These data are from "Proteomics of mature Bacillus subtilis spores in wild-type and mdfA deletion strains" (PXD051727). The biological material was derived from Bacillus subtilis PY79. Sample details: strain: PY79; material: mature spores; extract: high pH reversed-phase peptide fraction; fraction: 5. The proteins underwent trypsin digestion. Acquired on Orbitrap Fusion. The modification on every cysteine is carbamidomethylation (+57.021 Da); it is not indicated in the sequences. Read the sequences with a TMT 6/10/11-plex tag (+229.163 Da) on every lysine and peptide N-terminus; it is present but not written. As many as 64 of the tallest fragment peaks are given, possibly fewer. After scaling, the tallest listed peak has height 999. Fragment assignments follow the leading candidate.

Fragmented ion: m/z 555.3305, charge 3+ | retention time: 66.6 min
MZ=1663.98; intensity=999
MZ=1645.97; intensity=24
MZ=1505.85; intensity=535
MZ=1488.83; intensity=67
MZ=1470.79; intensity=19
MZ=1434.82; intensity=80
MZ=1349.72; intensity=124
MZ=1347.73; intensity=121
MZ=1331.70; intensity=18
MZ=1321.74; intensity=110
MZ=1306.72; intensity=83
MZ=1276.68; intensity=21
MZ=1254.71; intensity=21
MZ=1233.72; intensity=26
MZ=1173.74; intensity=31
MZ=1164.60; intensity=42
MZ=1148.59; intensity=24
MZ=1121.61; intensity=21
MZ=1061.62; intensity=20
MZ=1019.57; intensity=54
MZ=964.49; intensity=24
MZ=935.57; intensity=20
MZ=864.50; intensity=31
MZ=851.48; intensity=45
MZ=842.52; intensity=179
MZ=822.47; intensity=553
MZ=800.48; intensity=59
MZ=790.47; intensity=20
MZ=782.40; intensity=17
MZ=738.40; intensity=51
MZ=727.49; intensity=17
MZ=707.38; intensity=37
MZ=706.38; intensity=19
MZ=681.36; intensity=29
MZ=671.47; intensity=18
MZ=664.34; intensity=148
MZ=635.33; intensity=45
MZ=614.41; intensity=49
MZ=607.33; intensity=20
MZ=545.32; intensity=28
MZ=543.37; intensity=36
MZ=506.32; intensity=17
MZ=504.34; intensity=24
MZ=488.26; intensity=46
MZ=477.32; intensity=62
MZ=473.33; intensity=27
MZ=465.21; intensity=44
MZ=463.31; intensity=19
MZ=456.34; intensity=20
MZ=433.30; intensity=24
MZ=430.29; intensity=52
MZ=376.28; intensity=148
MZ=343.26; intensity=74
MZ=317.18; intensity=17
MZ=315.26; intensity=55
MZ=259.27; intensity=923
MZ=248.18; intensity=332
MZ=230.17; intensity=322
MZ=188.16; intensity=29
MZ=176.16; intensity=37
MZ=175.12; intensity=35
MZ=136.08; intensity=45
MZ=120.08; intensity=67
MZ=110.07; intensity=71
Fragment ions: 1663.98 = p | 230.17 = whole tag | 376.28 = y1 | 1321.74 = y12 | 343.26 = b1 | 800.48 = y7 | 315.26 = a1 | 430.29 = b2 | 614.41 = b4 | 543.37 = b3 | 864.50 = b6 | 433.30 = y2 | 504.34 = y3 | 1121.61 = y10 | 727.49 = b5
Ranked matches:
1) LSIAIDGPAAAGK with a sodium ion in place of a proton (+21.982 Da); the site is not settled [uncertain]